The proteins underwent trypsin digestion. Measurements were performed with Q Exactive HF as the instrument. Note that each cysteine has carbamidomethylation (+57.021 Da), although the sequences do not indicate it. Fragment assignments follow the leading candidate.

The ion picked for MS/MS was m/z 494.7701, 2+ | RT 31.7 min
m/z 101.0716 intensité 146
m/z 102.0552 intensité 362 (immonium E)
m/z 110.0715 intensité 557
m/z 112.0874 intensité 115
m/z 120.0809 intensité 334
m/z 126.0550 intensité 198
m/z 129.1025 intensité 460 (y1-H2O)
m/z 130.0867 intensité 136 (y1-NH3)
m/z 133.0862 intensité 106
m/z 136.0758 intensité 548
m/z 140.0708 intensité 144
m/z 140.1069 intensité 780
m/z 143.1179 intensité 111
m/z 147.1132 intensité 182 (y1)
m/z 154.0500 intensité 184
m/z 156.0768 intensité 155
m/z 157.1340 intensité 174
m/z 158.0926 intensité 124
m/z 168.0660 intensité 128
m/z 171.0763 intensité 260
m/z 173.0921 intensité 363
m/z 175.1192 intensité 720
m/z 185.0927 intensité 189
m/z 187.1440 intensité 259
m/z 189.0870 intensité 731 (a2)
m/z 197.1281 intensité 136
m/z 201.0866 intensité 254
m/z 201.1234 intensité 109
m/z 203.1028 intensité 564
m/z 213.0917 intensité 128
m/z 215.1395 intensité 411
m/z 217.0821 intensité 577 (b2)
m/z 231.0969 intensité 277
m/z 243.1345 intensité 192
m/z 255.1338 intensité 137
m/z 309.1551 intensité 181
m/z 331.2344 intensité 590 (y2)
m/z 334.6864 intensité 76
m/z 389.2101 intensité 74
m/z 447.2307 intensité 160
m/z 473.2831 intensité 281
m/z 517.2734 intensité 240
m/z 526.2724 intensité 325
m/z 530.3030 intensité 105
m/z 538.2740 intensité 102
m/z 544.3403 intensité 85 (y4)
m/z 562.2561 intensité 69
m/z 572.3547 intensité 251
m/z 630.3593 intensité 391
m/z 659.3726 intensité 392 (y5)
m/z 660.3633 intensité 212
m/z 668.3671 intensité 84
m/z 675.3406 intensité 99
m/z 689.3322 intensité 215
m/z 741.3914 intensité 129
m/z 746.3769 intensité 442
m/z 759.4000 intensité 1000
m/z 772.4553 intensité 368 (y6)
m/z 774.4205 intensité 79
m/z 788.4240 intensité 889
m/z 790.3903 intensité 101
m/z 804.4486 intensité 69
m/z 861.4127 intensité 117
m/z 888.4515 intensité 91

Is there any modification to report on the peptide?
Affirmative: propionylation on K7.

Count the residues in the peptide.
Peptide length = 8 residues.

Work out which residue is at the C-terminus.
Lysine (K).

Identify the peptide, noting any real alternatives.
SEIDNVK(prop)K
ID confidence: 90%

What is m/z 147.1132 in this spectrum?
Peak at m/z 147.1132, assigned y1: the last residue (K), charge 1+.

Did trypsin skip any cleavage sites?
None were missed.

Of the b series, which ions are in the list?
b2.

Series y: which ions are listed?
y1, y2, y4, y5 and y6.